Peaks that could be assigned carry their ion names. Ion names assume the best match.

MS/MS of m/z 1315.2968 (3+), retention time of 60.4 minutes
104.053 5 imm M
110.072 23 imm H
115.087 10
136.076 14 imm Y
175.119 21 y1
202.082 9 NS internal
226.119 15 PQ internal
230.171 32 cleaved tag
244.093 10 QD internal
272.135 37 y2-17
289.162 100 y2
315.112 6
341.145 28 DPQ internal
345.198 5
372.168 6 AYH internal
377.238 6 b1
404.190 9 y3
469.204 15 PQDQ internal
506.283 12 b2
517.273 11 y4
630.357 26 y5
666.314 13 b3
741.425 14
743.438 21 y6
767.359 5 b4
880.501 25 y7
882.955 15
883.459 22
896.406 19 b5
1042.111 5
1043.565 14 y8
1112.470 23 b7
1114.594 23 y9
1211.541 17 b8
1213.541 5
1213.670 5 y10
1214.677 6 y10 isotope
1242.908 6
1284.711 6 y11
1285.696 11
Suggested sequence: (tmt)-FEC(cam)TESEVMNSLYSGDPQDQLAVAYHLIIDNR (prob. 0.99)
PTMs: a TMT 6/10/11-plex tag on the N-terminus and carbamidomethylation on C3
Formula: C168[13C]4H264N43[15N]O58S2
Calculated monoisotopic mass: 3942.8607 Da
Precursor error: +2.0 ppm
Intensity explained: 85%
Backbone bonds with an ion: 18 of 31
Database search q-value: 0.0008
Source protein: 5'-AMP-activated protein kinase catalytic subunit alpha-2 (Prkaa2, Q8BRK8)
Protein positions: 300-331
Taxon: Mus musculus
Measured neutral mass: 3942.869 Da
Stretches of unproven order: S6-E7, M9-L21

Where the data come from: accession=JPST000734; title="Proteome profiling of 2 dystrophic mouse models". The sample was prepared from Mus musculus. Sample conditions: strain: C57BL/6 background; material: tibialis anterior muscle; health: mixed: healthy and Duchenne muscular dystrophy models; multiplexed genotypes: wild type, mdx, mdx52 (3 mice each); fraction: IEF fraction 13. Proteins were proteolysed with trypsin. MS2 spectra: HCD, acquired on Q Exactive.